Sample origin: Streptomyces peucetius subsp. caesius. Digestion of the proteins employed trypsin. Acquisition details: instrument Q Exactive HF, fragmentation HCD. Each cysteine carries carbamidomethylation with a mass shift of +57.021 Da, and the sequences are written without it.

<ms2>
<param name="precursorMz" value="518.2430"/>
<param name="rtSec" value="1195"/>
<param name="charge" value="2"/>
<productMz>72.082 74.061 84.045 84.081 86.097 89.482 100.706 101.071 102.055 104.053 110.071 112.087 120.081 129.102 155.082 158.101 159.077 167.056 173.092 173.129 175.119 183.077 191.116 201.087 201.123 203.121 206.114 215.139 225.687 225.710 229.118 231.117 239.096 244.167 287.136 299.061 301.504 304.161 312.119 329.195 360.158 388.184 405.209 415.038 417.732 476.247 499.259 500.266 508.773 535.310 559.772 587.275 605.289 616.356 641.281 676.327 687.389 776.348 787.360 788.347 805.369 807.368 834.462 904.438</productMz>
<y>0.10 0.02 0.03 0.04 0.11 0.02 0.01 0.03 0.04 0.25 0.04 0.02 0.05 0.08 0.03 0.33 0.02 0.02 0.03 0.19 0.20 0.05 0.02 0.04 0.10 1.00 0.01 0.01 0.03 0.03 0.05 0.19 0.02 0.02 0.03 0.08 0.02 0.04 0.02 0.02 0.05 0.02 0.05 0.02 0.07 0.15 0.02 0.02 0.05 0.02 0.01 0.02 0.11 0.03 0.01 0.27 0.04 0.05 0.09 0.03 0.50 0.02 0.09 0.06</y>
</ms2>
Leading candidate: MVEAEATER (high, 99%)
Modifications: none | Elemental formula: C41H70N12O17S | Theoretical neutral mass: 1034.4703 Da | Error: +1.1 ppm | Share of listed intensity explained: 68% | Bonds covered: 8 of 8 | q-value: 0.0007 | Order taken from the database: none
Marked peaks:
175.119: y1 +R
304.161: y2 +E
405.209: y3 +T
476.247: y4 +A
605.289: y5 +E
676.327: y6 +A
805.369: y7 +E
904.438: y8 +V
231.117: b2 +MV
360.158: b3 +E
287.136: y2-NH3
388.184: y3-NH3
587.275: y5-H2O
787.360: y7-H2O
788.347: y7-NH3
203.121: a2
155.082: int. AT-H2O
173.092: int. AT
183.077: int. EA-H2O
201.087: int. EA
201.123: int. VE-CO
229.118: int. VE
72.082: Imm-V
74.061: Imm-T
84.045: Imm-E-H2O
102.055: Imm-E
104.053: Imm-M
112.087: Imm-R-NH3